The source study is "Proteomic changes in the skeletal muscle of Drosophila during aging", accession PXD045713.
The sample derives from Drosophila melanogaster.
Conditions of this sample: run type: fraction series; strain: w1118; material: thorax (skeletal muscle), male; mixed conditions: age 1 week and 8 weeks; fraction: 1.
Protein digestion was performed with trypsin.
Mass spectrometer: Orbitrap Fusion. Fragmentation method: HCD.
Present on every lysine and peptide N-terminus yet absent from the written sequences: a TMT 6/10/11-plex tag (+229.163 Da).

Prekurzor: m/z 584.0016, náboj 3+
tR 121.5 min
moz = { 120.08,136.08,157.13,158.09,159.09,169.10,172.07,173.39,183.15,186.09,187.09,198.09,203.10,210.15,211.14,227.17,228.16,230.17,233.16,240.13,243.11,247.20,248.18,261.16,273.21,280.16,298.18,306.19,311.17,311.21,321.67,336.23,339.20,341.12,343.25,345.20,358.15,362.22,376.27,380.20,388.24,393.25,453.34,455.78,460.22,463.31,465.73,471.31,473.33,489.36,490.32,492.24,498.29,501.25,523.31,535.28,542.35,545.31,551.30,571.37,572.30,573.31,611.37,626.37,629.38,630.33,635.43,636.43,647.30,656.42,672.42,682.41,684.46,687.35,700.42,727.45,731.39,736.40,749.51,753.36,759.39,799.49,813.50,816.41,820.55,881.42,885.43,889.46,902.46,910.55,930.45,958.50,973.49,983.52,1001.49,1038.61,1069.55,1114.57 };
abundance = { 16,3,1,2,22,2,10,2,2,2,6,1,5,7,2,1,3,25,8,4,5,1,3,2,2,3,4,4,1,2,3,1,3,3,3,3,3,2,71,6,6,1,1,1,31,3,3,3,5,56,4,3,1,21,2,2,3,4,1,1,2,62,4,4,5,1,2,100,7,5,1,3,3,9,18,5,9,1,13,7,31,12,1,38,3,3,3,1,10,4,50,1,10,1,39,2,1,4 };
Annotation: 376.27 = y(1); 489.36 = y(2); 636.43 = y(3); 749.51 = y(4); 820.55 = y(5); 345.20 = b(1); 460.22 = b(2); 573.31 = b(3); 759.39 = b(4); 816.41 = b(5); 930.45 = b(6); 1001.49 = b(7); 1114.57 = b(8); 545.31 = a(3); 731.39 = a(4); 902.46 = a(6); 973.49 = a(7); 158.09 = internal-NA-CO; 172.07 = internal-GN; 186.09 = internal-NA; 233.16 = internal-IF-CO; 243.11 = internal-GNA; 261.16 = internal-IF; 358.15 = internal-WGN; 120.08 = imm F; 159.09 = imm W; 230.17 = cleaved tag
ID: DDLWGNAIFLK [firm, 99%]
PTMs: only the fixed ones
Molecular formula: C77[13C]8H130N16[15N]2O21
Neutral mass: 1748.983 Da
Residues whose order the peaks leave open: none